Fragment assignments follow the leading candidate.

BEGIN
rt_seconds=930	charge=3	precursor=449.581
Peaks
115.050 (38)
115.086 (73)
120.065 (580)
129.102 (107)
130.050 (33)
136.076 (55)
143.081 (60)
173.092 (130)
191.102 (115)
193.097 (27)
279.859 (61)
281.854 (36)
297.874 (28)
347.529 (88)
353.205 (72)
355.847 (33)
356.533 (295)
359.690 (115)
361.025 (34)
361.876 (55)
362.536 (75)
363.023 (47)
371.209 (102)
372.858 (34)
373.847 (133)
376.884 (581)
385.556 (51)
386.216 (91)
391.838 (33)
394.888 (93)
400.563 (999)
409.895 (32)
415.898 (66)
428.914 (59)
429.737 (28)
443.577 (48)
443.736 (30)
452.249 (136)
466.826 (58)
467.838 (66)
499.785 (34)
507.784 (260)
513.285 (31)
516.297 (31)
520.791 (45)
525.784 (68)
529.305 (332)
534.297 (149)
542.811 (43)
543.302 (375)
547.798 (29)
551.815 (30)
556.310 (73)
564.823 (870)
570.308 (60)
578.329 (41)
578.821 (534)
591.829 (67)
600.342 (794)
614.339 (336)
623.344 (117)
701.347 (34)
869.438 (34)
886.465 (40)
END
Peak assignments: y1 = 120.065, y2 = 191.102, b2 = 115.050, b7^2+ = 359.690, b9 = 886.465, b9^2+ = 443.736, b10^2+ = 507.784, b11^2+ = 543.302, b12^2+ = 578.821, b13^2+ = 614.339, y2-H2O = 173.092, b7-NH3 = 701.347, b9-NH3 = 869.438, b11-H2O^2+ = 534.297, b12-NH3^2+ = 570.308, prec-H2O^3+ = 443.577, Imm-Y = 136.076
Top hit: GGGYRARPAKAAAT
How sure: very high
PTMs: none
Matched intensity: 32%
Backbone bonds with an ion: 7 of 13
Protein's organism: Homo sapiens

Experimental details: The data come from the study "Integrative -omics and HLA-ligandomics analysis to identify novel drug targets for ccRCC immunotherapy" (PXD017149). In terms of species, the sample is from Homo sapiens. HLA ligandomics of clear cell renal cell carcinoma tumors, paired non-tumor kidney tissue and benign tissues was used to find tumor-exclusive HLA-presented peptides. These were intersected with ccRCC-enriched pathway genes from transcriptomics to propose immunotherapy targets. The sample: material: tumor tissue; clinical group: clear cell renal cell carcinoma; extract: HLA class II peptides (Tü39 and L243 immunoprecipitation). Proteolytic digestion was not part of the sample preparation. The mass spectrometer used was LTQ Orbitrap, with HCD as the fragmentation method.